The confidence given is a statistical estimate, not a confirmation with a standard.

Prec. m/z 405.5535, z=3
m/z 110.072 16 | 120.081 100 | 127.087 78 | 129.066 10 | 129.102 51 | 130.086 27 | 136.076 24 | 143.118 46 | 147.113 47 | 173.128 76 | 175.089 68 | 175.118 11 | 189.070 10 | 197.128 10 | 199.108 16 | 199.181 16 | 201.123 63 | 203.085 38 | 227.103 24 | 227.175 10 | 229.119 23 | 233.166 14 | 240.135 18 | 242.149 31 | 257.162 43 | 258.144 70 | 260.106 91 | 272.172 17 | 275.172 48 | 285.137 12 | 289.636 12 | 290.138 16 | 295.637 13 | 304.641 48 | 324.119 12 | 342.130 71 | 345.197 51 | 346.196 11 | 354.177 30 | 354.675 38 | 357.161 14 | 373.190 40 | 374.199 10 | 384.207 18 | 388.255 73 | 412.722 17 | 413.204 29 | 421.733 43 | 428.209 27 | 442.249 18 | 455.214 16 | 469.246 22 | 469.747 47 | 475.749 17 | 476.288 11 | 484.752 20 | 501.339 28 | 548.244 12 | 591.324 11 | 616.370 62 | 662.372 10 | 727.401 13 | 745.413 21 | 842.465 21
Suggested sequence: AMGLPEDLIQK
ID confidence: firm
Chemical formula: C53H91N13O17S; Precursor error: +0.8 ppm; Backbone bonds with an ion: 9 of 10; Protein: Fatty acid-binding protein, liver (Fabp1, P02692); Protein positions: 21-31; Organism: Rattus norvegicus; Observed mass: 1213.639 Da; Order not shown by the fragments: A1-M2
Peak identities:
y1-18	129.10
y1-17	130.09
y1	147.11
a2	175.09
b2	203.09
y2-18	257.16
y2-17	258.14
b3	260.11
y2	275.17
internal PED-18	324.12
internal PED	342.13
a4	345.20
b4	373.19
y3	388.26
y7^2	421.73
internal LPED	455.21
y4	501.34
y5	616.37
y6-18	727.40
y6	745.41
y7	842.47

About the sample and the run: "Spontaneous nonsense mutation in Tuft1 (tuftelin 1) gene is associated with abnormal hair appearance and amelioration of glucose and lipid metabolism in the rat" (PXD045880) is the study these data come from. The sample under study is from Rattus norvegicus. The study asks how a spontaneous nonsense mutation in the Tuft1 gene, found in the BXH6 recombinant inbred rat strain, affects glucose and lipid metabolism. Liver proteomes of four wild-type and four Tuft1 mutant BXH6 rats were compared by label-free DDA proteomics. Experimental condition: strain: BXH6 recombinant inbred; material: liver; genotype: wild type. Enzyme used for proteolysis: trypsin. Instrument: Orbitrap Exploris 480; fragmentation: HCD.